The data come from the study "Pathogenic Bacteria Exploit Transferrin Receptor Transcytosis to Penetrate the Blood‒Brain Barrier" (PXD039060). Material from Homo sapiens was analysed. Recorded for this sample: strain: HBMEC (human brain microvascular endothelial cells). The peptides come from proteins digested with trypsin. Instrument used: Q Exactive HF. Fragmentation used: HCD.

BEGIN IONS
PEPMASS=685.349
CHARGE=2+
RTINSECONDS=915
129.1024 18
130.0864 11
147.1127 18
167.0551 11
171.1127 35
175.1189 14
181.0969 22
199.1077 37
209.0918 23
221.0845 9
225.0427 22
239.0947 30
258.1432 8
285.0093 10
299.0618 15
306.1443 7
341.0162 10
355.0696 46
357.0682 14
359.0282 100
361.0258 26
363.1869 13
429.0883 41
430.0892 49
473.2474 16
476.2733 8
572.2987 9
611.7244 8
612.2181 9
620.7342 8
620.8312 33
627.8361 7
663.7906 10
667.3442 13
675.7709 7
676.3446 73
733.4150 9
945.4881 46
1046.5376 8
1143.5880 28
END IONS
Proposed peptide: EPPTPDKEISEK - 99%
Mods: none
Formula: C59H96N14O23
Explained intensity: 38%
Backbone bonds with an ion: 7 of 11
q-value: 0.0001
Protein's organism: Homo sapiens
Stretches of unproven order: E1-P2, P5-D6, K7-E8, S10-E11
Matched peaks:
676.3446 precursor-H2O++
945.4881 y(8)+
199.1077 a(2)+
1143.5880 y(10)+
209.0918 b(2)-H2O+
129.1024 y(1)-H2O+
147.1127 y(1)+
473.2474 y(8)++
363.1869 y(3)+
130.0864 y(1)-NH3+
733.4150 y(6)+
572.2987 y(10)++
1046.5376 y(9)+
476.2733 y(4)+
258.1432 y(2)-H2O+
306.1443 b(3)-H2O+